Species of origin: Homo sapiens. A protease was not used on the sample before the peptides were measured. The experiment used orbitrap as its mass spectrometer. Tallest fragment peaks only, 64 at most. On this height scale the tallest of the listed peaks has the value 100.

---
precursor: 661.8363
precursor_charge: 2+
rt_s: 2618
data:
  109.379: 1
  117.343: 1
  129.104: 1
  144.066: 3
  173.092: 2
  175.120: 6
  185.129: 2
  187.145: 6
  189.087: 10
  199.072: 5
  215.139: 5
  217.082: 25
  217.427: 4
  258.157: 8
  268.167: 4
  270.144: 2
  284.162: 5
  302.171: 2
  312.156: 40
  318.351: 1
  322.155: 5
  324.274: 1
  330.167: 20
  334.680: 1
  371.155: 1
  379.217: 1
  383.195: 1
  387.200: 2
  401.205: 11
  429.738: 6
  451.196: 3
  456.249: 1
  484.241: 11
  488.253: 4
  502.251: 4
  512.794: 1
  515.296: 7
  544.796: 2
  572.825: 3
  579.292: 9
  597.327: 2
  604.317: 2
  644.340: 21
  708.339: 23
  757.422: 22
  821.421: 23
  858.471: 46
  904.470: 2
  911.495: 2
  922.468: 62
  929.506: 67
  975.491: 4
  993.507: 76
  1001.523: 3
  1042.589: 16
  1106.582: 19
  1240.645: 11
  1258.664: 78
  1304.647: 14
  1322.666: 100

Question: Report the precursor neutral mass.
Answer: 1321.658 Da, where the mass equals 2 times (m/z − 1.00728).

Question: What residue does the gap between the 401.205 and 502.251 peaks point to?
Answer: A difference of 101.046 is observed; it matches threonine (T), residue mass 101.048.

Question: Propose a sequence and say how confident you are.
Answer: DTIATIEKEM(+15.99)R, confident, 99%

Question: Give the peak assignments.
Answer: 175.12 [y1], 322.16 [y2], 451.20 [y3], 579.29 [y4], 708.34 [y5], 821.42 [y6], 922.47 [y7], 993.51 [y8], 1106.58 [y9], 604.32 [y10++], 217.08 [b2], 330.17 [b3], 401.21 [b4], 502.25 [b5], 1001.52 [b9], 258.16 [y2-CH4SO], 387.20 [y3-CH4SO], 515.30 [y4-CH4SO], 644.34 [y5-CH4SO], 757.42 [y6-CH4SO], 858.47 [y7-CH4SO], 929.51 [y8-CH4SO], 975.49 [y8-H2O], 488.25 [y8-H2O++], 1042.59 [y9-CH4SO], 544.80 [y9-H2O++], 199.07 [b2-H2O], 312.16 [b3-H2O], 383.20 [b4-H2O], 484.24 [b5-H2O], 597.33 [b6-H2O], 189.09 [a2], 302.17 [a3], 1322.67 [precursor], 173.09 [int. AT], 185.13 [int. IA], 187.15 [int. TI-CO], 215.14 [int. TI]

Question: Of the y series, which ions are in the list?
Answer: y1, y2, y3, y4, y5, y6, y7, y8, y9 and y10.

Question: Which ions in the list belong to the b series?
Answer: b2, b3, b4, b5 and b9.

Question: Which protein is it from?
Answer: Ubiquitin carboxyl-terminal hydrolase 4 (USP4, Q13107), residues 160 to 170.

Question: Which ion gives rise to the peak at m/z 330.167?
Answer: What appears at m/z 330.167 is b3, namely the first 3 residues (DTI), charge 1+.